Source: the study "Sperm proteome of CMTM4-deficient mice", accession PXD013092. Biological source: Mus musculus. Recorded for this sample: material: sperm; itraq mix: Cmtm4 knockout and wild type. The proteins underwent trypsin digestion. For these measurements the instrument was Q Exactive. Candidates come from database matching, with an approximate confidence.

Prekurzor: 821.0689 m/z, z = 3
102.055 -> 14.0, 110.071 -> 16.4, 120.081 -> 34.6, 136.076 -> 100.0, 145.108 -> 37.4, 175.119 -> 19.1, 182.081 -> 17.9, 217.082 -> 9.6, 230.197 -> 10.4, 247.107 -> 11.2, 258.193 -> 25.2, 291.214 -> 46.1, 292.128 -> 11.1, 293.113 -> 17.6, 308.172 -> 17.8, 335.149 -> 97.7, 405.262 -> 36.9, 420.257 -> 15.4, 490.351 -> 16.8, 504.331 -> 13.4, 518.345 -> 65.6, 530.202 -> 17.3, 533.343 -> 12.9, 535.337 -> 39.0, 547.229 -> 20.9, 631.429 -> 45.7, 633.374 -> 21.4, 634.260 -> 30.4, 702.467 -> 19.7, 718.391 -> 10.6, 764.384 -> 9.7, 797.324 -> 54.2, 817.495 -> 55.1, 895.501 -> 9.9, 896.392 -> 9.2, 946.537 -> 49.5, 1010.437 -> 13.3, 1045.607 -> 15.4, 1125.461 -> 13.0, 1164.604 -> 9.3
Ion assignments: 175.119 (y1), 335.149 (y2), 547.229 (y4), 634.260 (y5), 797.324 (y6), 896.392 (y7), 1010.437 (y8), 1125.461 (y9), 258.193 (b1), 405.262 (b2), 518.345 (b3), 631.429 (b4), 702.467 (b5), 817.495 (b6), 946.537 (b7), 1045.607 (b8), 530.202 (y4-NH3), 230.197 (a1), 490.351 (a3), 292.128 (internal YQ), 102.055 (imm(E)), 120.081 (imm(F)), 136.076 (imm(Y)), 145.108 (intact tag)
Sequences that fit:
1. (itraq4)-LFLLADEVYQDNVYSPDC(cam)R (99%)
PTMs: an iTRAQ 4-plex tag on the N-terminus and carbamidomethylation on C18 | Chemical formula: C107[13C]3H165N26[15N]O35S | Calculated monoisotopic mass: 2460.1753 Da | Precursor mass error: +3.9 ppm | Intensity explained: 74% | Bond coverage: 16 of 18 | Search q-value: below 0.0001 | Protein: Alanine aminotransferase 2 (Gpt2, Q8BGT5) | Observed mass: 2460.185 Da | Residues whose order the peaks leave open: Y9-Q10, P16-D17